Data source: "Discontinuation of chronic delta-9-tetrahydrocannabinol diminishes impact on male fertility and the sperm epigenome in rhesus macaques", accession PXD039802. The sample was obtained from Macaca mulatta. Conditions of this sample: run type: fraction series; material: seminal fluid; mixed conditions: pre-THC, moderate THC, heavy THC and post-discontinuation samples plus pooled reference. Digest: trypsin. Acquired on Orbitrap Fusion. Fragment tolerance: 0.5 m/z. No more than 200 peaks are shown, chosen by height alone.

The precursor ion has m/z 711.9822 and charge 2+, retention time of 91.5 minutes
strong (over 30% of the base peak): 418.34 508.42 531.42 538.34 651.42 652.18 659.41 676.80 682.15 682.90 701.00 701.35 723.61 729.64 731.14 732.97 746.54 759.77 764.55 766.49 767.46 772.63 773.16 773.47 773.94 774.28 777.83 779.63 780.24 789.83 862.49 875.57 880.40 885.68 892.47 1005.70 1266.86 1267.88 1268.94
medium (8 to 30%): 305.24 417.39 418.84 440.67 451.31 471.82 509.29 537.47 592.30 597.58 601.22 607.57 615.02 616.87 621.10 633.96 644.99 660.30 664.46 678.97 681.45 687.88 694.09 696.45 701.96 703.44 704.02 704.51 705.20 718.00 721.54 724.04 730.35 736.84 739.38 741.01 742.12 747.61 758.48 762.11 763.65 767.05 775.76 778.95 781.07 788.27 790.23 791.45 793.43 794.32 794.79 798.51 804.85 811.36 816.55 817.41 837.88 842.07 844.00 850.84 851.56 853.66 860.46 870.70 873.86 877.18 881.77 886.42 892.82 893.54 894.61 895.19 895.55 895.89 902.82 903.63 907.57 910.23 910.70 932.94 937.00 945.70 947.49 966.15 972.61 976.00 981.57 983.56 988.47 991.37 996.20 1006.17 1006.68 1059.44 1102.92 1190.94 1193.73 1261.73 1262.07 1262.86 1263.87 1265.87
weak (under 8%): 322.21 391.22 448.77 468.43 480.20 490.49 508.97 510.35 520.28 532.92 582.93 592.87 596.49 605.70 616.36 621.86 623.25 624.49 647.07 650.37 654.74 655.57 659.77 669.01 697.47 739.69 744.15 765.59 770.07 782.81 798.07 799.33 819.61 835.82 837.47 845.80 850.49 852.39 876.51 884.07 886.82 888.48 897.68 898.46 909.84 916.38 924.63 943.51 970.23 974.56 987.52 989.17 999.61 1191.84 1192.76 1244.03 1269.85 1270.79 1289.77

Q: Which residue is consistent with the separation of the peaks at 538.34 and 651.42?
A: Gap: 113.08 | Match: leucine or isoleucine (L/I) | Residue mass: 113.08

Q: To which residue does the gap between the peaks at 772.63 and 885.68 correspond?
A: A residue mass of 113.08, that of leucine or isoleucine (L/I), matches the observed gap of 113.05.

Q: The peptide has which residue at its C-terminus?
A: That is lysine (K).

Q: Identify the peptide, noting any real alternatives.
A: [+304.2071]-LIQILSK[+304.2071]
Match probability: 98%

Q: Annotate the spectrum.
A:
  1005.70 y6
  651.42 y3
  772.63 b4
  531.42 b2
  418.34 b1
  538.34 y2
  659.41 b3
  885.68 b5
  892.47 y5
  764.55 y4
  451.31 y1
  972.61 b6
  765.59 y4 iso1